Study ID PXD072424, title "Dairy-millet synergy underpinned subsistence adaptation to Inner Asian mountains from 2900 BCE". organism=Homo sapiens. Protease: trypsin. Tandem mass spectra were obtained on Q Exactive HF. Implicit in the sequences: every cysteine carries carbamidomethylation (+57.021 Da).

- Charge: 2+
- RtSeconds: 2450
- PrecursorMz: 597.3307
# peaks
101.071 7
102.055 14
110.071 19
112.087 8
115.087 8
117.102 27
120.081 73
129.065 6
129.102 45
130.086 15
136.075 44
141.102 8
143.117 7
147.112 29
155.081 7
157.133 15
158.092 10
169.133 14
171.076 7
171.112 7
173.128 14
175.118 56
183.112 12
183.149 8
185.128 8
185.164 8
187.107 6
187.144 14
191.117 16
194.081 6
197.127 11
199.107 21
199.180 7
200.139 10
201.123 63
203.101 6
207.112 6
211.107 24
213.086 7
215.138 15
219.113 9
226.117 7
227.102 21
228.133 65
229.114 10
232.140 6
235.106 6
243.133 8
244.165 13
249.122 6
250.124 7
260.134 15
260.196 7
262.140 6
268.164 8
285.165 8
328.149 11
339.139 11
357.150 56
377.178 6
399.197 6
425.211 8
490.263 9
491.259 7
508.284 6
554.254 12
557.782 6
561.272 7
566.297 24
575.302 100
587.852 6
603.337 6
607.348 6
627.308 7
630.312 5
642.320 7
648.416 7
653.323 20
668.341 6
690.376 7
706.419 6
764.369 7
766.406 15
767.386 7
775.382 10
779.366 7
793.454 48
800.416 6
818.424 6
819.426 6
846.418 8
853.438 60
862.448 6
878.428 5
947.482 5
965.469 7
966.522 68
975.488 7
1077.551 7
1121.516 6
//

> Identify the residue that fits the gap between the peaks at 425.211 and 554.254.
They sit 129.043 apart, and that matches glutamine (Q) with deamidation (residue mass 129.043).

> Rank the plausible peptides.
VQISLVQ(+0.98)YSR
Certainty: very high

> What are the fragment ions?
Imm-Q: 101.071
Imm-R-NH3: 112.087
Imm-Y: 136.075
y1-NH3+: 158.092
y1+: 175.118
a2+: 200.139
b2-NH3+: 211.107
b2+: 228.133
y3+: 425.211
y4+: 554.254
y5+: 653.323
y6+: 766.406
y7+: 853.438
y8+: 966.522
y9-NH3+: 1077.551

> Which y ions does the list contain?
y1, y3, y4, y5, y6, y7 and y8.

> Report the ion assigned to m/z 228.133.
Peak m/z 228.133 -> b2+: the first 2 residues (VQ), charge 1+.

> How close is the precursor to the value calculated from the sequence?
That is an error of +1.4 ppm, since the calculated m/z is 597.3299.